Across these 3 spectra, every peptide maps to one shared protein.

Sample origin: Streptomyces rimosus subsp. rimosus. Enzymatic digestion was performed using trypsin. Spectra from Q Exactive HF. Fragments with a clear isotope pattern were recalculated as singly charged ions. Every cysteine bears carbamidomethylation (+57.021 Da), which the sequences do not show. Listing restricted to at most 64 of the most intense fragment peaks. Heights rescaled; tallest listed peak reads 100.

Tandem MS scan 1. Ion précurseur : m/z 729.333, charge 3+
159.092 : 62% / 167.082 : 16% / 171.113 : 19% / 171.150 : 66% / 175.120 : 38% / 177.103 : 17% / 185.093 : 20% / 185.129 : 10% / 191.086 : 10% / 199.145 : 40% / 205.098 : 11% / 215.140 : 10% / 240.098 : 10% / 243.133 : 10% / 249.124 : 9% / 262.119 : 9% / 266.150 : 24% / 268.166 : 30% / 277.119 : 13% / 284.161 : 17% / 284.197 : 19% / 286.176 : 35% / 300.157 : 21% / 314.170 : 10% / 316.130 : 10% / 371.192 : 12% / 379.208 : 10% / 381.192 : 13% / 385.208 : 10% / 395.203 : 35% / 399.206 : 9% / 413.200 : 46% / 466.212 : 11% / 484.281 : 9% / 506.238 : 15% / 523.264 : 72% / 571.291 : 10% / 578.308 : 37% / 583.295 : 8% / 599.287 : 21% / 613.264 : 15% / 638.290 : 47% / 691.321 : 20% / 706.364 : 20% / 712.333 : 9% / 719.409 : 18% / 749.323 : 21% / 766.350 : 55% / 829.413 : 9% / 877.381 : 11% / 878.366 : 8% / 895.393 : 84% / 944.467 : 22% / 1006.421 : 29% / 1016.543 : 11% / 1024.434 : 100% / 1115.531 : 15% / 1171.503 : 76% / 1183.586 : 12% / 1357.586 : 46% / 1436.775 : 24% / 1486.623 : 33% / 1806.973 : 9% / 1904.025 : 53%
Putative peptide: VVSMPSVEWFEEQDQGYR
Assignment confidence: very strong, 99%
Peak labels: y1 at 175.12, y3 at 395.20, y4 at 523.26, y5 at 638.29, y6 at 766.35, y7 at 895.39, y8 at 1024.43, y9 at 1171.50, y10 at 1357.59, y11 at 1486.62, b2 at 199.15, b3 at 286.18, b8 at 829.41, y4-NH3 at 506.24, y6-NH3 at 749.32, y7-H2O at 877.38, y7-NH3 at 878.37, y8-H2O at 1006.42, b3-H2O at 268.17, b4-H2O at 399.21, b6-H2O at 583.30, a2 at 171.15, internal PS-H2O at 167.08, internal PS at 185.09, internal FE-CO at 249.12, internal PSV-H2O at 266.15, internal FE at 277.12, internal PSV at 284.16, internal EW at 316.13, internal PSVE at 413.20, internal PSVEW at 599.29, imm(W) at 159.09

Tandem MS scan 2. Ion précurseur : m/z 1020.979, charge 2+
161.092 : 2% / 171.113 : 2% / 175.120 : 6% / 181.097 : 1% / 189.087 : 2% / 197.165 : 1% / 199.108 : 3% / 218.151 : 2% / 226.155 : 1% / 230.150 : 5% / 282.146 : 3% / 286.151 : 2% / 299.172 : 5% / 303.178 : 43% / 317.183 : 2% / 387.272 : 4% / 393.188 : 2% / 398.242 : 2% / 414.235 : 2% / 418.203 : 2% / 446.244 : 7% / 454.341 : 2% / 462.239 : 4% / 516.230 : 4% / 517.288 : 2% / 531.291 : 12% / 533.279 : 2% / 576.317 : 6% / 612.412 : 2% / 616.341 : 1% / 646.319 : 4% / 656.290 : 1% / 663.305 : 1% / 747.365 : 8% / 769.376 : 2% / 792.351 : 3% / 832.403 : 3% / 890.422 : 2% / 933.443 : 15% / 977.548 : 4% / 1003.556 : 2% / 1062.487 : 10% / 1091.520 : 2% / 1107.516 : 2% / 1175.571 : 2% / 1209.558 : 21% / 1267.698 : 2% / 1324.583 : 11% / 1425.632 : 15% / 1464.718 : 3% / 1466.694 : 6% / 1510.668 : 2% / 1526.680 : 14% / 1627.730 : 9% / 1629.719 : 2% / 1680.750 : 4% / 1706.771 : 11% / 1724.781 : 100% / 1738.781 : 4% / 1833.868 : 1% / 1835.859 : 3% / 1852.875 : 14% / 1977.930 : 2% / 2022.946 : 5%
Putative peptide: STKPTTTDFEWTDLDQR
Assignment confidence: very strong, 99%
Peak labels: y1 at 175.12, y2 at 303.18, y3 at 418.20, y4 at 531.29, y5 at 646.32, y6 at 747.37, y7 at 933.44, y8 at 1062.49, y9 at 1209.56, y10 at 1324.58, y11 at 1425.63, y12 at 1526.68, y13 at 1627.73, y14 at 1724.78, y15 at 1852.88, b2 at 189.09, b3 at 317.18, b4 at 414.24, b8 at 832.40, b13 at 1510.67, b15 at 1738.78, y2-NH3 at 286.15, y14-H2O at 1706.77, y15-NH3 at 1835.86, b3-H2O at 299.17, a2 at 161.09, internal PT-CO at 171.11, internal PT-H2O at 181.10, internal PT at 199.11, internal KP at 226.16, internal TK at 230.15, internal PTTTD at 516.23, internal PTTTDF at 663.31

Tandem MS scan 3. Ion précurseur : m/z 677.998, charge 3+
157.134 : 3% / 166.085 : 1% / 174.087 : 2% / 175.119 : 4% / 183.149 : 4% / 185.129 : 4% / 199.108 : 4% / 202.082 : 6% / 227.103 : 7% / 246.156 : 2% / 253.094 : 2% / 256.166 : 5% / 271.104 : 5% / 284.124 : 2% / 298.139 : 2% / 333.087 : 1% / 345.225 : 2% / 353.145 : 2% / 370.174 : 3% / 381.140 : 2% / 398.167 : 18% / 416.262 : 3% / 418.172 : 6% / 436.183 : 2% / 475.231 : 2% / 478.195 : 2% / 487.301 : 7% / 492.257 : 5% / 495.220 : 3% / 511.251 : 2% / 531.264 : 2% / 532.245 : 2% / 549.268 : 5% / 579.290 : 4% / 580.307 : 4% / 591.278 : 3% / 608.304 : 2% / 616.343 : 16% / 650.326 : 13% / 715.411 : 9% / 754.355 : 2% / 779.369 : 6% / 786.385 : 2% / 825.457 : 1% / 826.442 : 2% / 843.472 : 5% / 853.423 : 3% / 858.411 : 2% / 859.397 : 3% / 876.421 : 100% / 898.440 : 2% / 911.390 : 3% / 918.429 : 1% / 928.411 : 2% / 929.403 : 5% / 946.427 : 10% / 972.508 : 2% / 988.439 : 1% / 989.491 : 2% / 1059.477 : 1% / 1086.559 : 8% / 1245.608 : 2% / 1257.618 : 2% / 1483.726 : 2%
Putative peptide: NSSFLPEGNPLPEASPYGR
Assignment confidence: very strong, 99%
Peak labels: y1 at 175.12, y4 at 492.26, y5 at 579.29, y6 at 650.33, y7 at 779.37, y8 at 876.42, y10 at 1086.56, y12 at 1257.62, y14 at 1483.73, b2 at 202.08, b4 at 436.18, b5 at 549.27, b9 at 946.43, y4-NH3 at 475.23, y8-H2O at 858.41, y8-NH3 at 859.40, b3-H2O at 271.10, b4-H2O at 418.17, b5-NH3 at 532.25, b9-H2O at 928.41, b9-NH3 at 929.40, a2 at 174.09, a9 at 918.43, internal PE-CO at 199.11, internal PE at 227.10, internal PEG at 284.12, internal PEA at 298.14, internal PEGN at 398.17, internal PEGNP at 495.22, internal PEGNPL at 608.30

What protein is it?
Transketolase (tkt, A0ABY3Z9W4).

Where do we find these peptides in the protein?
STKPTTTDFEWTDLDQR (2-18), NSSFLPEGNPLPEASPYGR (409-427), VVSMPSVEWFEEQDQGYR (604-621).

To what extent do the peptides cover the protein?
They cover 54 of 692 residues (8%).